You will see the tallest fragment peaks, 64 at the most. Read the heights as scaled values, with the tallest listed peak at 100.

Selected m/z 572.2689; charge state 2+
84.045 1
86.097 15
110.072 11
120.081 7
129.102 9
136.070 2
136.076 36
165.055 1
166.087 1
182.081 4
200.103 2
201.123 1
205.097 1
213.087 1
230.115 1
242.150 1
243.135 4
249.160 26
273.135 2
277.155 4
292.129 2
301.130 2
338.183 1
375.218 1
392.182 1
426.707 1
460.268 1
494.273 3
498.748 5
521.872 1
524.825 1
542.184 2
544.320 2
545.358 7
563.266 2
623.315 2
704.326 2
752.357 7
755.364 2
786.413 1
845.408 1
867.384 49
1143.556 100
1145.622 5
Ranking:
- YIDEEGVRY: almost certain
Elemental formula: C51H74N12O18 | Share of listed intensity explained: 46% | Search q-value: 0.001 | From protein: Histone deacetylase complex subunit SAP130 (SAP130, Q9H0E3) | Residues: 880-888
What each peak is: 84.045 (immonium E-18); 86.097 (immonium L/I); 136.076 (immonium Y); 182.081 (y1); 249.160 (a2); 277.155 (b2); 338.183 (y2); 392.182 (b3); 494.273 (y4); 563.266 (precursor-18^2); 623.315 (y5); 752.357 (y6); 867.384 (y7)

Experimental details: This one is from Homo sapiens. Proteogenomic study of the MHC class I immunopeptidome of primary non-small cell lung cancer tumors, using sample-specific RNA-seq databases to identify MHC I-associated peptides and classify them as mutated or unmutated tumor antigens. All runs are tumor samples from individual patients, some injected twice, with no treatment or control groups. Conditions of this sample: material: lung tumor tissue; clinical group: non-small cell lung carcinoma; extract: MHC class I immunoprecipitation (W6/32), eluted peptides. The peptides were not produced by a protease digestion step. Instrument for these spectra: orbitrap.